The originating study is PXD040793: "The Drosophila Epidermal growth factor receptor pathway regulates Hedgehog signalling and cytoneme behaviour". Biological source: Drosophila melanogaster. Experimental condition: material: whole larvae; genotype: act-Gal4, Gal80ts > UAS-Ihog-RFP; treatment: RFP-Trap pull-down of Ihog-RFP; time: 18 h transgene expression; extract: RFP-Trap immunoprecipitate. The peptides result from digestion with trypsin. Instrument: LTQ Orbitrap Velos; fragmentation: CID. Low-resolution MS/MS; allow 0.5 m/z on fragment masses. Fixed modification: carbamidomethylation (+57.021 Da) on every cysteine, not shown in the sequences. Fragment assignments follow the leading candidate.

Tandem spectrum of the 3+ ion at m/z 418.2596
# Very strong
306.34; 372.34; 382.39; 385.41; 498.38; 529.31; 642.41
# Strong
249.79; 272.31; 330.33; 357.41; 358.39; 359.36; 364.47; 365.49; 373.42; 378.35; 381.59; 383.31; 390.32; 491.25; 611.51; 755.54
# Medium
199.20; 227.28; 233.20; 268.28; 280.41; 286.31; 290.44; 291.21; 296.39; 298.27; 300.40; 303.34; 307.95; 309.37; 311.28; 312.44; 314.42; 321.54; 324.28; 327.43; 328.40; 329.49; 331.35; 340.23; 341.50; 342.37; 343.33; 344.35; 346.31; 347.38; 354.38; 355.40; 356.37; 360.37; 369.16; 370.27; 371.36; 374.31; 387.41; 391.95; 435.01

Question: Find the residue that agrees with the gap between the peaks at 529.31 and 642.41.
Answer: Taking the difference yields 113.10, in agreement with leucine or isoleucine (L/I), residue mass 113.08.

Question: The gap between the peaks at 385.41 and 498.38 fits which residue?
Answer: Gap 112.97: leucine or isoleucine (L/I), residue mass 113.08.

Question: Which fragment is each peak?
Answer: y2 at 272.31, y3 at 385.41, y4 at 498.38, y5 at 611.51, y5^2 at 306.34, b5 at 529.31, b6 at 642.41, b7 at 755.54, b7^2 at 378.35, b8^2 at 435.01

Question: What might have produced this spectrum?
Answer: DKGDLILIIPR
Confidence: 99%

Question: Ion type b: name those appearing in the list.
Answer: b5, b6, b7 and b8.

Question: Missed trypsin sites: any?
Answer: n = 1; after K2.

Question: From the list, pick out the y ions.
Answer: y2, y3, y4 and y5.

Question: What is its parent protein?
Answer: Unconventional myosin IC (Myo61F, Q23979), residues 964 to 974 (other genes whose proteins hold it: 1).